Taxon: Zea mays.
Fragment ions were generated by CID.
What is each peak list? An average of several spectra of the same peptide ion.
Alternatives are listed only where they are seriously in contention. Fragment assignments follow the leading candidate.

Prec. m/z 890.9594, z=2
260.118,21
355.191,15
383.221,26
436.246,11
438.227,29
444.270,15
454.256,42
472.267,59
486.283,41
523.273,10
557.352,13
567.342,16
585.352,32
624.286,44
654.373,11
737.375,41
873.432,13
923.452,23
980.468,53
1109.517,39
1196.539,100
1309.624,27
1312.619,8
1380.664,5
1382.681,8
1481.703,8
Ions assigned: 438.23: y4, 624.29: y6 +DA, 737.38: y7 +L, 923.45: y8 +W, 980.47: y9 +G, 1109.52: y10 +E, 1196.54: y11 +S, 1309.62: y12 +I, 1380.66: y13 +A, 1481.70: y14 +T, 472.27: b5, 585.35: b6 +I, 383.22: b4-H2O, 454.26: b5-H2O, 567.34: b6-H2O, 654.37: b7-H2O, 444.27: a5, 557.35: a6, 260.12: int STA
Suggested sequence: LVSTAISEGWLDASFGK
Confidence: 0.99
Chemical formula: C81H125N19O26